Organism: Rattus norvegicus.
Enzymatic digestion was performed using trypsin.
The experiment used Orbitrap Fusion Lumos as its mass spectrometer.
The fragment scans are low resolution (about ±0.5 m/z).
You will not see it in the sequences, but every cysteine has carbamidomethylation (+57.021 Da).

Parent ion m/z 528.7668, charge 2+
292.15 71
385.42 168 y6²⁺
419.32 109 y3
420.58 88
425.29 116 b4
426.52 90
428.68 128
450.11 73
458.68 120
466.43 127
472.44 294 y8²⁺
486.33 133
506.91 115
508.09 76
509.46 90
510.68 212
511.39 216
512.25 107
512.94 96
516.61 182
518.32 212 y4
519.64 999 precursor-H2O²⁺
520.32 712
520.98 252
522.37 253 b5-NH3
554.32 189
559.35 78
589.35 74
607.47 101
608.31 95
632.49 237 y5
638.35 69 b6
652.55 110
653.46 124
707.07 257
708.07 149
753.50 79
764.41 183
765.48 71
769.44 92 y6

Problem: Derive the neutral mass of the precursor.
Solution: Mass (neutral) 1055.519 Da, computed as (m/z − 1.00728) × 2.

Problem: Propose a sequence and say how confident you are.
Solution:
1. (ac)-ASSHNVLMR 99%

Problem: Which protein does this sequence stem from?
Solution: 3'(2'),5'-bisphosphate nucleotidase 1 (Bpnt1, Q9Z1N4), residues 2 to 10.